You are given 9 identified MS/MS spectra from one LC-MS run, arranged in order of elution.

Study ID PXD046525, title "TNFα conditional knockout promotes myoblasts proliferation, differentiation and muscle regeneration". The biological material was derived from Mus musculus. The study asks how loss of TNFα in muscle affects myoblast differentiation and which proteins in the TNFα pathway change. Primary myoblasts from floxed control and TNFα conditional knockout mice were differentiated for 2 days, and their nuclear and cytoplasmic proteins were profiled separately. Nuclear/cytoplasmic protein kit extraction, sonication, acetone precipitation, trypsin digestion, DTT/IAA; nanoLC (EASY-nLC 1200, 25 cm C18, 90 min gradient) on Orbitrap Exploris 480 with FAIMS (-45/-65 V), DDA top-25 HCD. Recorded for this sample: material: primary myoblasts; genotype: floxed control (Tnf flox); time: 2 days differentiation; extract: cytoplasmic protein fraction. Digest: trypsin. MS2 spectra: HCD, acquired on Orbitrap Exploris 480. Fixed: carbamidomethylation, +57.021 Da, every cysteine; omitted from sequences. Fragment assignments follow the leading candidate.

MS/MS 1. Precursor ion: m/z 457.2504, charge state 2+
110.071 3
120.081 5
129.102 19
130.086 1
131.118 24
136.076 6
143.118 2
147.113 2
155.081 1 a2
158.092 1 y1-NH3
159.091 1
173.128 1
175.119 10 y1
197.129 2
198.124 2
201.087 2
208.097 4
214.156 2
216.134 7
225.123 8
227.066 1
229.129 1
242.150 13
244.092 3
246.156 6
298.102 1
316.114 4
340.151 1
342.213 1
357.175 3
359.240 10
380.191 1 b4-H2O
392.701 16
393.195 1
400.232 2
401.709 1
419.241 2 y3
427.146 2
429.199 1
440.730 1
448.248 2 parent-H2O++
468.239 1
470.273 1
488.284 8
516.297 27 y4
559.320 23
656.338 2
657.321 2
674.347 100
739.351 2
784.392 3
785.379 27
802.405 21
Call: (pyro)-QASKPMIR
Match confidence: highly likely

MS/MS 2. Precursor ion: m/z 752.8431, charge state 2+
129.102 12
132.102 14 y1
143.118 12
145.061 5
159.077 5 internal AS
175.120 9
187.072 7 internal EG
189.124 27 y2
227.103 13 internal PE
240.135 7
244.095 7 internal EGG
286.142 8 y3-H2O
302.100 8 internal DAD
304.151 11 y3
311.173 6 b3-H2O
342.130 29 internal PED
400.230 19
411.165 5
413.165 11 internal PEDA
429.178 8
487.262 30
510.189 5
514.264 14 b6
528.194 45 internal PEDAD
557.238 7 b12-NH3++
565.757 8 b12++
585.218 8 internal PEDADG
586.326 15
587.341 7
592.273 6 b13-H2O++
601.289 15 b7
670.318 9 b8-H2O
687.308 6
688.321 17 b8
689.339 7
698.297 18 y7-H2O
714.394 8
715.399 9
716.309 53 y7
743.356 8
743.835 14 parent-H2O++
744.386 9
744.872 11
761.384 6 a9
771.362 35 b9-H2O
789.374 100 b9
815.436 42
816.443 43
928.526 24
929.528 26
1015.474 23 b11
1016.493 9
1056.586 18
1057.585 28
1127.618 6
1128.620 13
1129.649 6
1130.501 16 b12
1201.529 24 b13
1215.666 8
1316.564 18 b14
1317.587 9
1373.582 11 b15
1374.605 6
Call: KAEGGASSTPEDADGI
Match confidence: almost certain
Apparently also in the isolation window: GSGSSAQITQVSPQR, 2+, precursor 751.88. Ions: b2 145.061, y1 175.120, y3 400.230, y4 487.262, y6 714.394, y7 815.436, y8 928.526, y9 1056.586, y10 1127.618

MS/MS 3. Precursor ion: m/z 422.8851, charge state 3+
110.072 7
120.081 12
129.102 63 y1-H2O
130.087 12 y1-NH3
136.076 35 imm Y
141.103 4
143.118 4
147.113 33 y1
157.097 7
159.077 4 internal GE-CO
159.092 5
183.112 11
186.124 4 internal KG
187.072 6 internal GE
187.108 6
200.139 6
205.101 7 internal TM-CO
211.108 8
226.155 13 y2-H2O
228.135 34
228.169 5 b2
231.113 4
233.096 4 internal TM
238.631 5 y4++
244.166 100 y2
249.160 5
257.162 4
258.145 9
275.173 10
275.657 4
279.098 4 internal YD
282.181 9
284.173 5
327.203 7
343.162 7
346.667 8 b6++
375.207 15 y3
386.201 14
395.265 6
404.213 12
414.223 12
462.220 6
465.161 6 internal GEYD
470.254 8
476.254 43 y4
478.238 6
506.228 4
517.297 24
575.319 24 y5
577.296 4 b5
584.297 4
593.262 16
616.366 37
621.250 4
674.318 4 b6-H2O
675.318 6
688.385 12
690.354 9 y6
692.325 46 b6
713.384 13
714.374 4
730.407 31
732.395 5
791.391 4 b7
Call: VKGEYDVTMPK
Match confidence: almost certain

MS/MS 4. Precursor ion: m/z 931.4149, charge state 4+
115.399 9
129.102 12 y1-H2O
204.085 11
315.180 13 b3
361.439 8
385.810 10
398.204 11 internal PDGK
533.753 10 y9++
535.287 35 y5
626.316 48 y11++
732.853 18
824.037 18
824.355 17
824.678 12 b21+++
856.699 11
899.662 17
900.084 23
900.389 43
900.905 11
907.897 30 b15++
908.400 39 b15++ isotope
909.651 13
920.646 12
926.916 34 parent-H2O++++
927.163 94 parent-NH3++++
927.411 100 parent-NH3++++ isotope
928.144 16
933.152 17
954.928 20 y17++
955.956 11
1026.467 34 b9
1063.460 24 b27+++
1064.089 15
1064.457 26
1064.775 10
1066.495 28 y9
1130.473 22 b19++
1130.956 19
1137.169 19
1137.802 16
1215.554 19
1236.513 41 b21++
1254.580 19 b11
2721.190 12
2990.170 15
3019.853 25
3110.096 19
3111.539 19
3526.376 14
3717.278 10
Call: ASRPPICEDIDECRDPSTCPDGKCENKPGSFK
Match confidence: highly likely

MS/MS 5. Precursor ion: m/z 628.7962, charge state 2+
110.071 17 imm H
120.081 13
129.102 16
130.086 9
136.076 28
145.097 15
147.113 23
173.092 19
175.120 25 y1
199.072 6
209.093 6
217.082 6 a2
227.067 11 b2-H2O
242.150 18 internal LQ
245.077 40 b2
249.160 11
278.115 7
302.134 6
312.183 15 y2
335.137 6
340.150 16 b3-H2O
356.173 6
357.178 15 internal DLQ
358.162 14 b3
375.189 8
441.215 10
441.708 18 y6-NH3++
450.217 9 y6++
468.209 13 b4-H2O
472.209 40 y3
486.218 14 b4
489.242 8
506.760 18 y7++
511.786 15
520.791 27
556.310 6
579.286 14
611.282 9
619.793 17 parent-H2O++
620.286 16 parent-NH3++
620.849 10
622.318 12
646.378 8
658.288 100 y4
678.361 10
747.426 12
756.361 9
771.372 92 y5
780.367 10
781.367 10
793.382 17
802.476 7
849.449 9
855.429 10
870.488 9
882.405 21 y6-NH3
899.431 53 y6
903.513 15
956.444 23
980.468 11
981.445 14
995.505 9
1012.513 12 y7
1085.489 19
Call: EDLQLWCHR
Match confidence: almost certain
Apparently also in the isolation window: TAEYDVAFGER, 2+, precursor 629.29. Ions: b2 173.092, b3 302.134, y5 579.286, y6 678.361, y7 793.382, y8 956.444, y9 1085.489

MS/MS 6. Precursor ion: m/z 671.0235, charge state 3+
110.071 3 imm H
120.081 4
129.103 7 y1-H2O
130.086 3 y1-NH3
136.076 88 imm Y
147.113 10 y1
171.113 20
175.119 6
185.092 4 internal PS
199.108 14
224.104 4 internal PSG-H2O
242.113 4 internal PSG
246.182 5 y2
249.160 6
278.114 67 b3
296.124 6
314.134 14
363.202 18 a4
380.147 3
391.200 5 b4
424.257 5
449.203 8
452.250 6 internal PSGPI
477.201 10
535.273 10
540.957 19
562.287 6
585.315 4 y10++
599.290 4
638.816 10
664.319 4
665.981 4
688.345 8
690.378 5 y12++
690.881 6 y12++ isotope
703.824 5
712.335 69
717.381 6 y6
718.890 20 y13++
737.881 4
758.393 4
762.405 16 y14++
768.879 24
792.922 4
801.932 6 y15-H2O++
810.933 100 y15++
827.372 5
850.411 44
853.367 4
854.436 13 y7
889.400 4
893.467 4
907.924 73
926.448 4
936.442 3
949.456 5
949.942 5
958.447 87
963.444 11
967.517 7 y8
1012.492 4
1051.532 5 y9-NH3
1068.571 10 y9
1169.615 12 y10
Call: GGYIPSGPITTIHENEVVK
Match confidence: almost certain

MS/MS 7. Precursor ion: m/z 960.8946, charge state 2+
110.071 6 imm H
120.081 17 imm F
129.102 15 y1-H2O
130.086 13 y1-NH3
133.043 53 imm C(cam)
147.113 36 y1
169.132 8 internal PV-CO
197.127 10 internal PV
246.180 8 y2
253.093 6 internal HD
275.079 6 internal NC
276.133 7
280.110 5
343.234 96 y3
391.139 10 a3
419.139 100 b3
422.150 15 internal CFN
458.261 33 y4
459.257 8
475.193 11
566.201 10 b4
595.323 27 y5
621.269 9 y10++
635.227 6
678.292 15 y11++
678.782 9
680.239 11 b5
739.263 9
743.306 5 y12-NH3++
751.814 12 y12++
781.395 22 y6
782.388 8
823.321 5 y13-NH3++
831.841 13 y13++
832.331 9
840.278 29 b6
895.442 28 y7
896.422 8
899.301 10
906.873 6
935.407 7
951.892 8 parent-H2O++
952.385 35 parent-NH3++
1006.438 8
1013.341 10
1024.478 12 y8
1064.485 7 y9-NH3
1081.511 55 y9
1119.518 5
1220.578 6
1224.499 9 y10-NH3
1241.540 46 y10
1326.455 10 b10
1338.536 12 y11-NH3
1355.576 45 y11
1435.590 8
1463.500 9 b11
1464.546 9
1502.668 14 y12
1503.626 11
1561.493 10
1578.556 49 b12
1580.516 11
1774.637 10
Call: (pyro)-QFCFNCGENWHDPVK
Match confidence: almost certain

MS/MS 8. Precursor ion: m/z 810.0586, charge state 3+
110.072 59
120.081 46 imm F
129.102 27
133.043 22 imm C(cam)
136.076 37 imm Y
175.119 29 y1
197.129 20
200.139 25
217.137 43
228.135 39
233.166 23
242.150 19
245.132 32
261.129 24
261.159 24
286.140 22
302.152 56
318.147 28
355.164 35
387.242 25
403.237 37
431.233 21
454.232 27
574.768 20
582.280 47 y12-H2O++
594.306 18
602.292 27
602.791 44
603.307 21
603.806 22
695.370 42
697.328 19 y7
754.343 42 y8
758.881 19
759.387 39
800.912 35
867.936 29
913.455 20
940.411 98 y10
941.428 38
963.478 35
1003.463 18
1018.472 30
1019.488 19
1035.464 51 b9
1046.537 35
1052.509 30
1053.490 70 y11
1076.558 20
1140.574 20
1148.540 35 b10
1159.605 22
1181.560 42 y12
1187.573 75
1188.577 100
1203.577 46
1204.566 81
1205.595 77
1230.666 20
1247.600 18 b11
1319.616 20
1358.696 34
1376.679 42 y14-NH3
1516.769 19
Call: AFCTGQELQLVQLEGGGGSGTYR
Match confidence: highly likely
Apparently also in the isolation window: MLGNEICLCIVGNK, 2+, precursor 810.90. Ions: b2 245.132, b3 302.152, y8 963.478, y9 1076.558, y10 1205.595

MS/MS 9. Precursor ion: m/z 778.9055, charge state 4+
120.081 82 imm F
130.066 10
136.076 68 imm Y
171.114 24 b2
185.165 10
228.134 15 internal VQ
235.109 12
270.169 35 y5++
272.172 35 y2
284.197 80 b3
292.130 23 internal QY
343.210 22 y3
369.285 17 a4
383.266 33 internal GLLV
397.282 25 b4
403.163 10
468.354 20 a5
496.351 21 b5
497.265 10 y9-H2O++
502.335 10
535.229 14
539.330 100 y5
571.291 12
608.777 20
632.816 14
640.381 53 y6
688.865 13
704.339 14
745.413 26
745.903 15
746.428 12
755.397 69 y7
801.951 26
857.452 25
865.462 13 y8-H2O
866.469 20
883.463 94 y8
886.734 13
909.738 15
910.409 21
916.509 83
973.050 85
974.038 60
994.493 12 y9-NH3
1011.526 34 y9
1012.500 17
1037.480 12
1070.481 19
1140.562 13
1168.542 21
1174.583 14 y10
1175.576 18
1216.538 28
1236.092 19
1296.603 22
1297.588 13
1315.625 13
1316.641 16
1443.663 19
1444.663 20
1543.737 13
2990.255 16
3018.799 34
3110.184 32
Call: LGLLVFPYLHQDWEVQYQQDTPVAPR
Match confidence: highly likely